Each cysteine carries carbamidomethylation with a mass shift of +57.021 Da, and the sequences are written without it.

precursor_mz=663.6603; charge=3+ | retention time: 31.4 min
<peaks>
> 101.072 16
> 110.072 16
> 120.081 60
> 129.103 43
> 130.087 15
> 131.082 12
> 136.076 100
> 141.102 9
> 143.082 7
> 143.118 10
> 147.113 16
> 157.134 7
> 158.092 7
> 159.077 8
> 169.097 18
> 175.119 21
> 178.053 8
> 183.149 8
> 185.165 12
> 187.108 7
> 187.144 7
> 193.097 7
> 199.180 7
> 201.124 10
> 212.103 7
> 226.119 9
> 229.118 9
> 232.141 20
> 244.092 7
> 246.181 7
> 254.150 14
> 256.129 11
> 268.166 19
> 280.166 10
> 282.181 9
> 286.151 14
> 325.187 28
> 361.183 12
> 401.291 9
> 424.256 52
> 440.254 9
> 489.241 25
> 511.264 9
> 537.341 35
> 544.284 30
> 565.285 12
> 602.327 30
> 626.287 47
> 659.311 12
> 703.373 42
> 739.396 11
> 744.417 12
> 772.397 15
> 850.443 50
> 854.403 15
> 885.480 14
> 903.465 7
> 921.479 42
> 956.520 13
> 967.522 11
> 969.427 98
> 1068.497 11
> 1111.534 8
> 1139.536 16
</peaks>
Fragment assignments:
101.072  Q immonium
120.081  F immonium
158.092  y1-NH3
175.119  y1
201.124  int DL-CO
212.103  b4-NH3(2+)
226.119  int PGA
229.118  int DL
232.141  y2
244.092  int GAD
286.151  b2
361.183  y3
489.241  y4
511.264  b5
602.327  y5
626.287  b6
703.373  y6
850.443  y7
854.403  b8
903.465  y8-H2O
921.479  y8
969.427  b9
1068.497  b10
1111.534  a11
1139.536  b11
Putative peptide: REPGADLDDVAFTLQEGR
Assignment confidence: 99%
Monoisotopic mass: 1987.9599 Da; Backbone bonds with an ion: 13 of 17; Precursor neutral mass: 1987.959 Da; Stretches of unproven order: R1-E2, P3-A5, L7-D8

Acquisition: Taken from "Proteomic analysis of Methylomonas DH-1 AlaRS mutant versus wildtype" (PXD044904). The sample analysed here came from Methylomonas sp. Cell lysate proteins (100 µg) in TEAB reduced with DTT, alkylated with IAA, trypsin-digested, desalted on Oasis HLB; nanoLC on PepMap C18 50 cm, 130 min gradient; Q Exactive Plus positive mode, data-dependent top 12. Experimental condition: strain: DH-1; material: cells; medium: nitrate mineral salts medium with 20% methane. Enzyme: trypsin. Recorded with HCD fragmentation (instrument: Q Exactive Plus).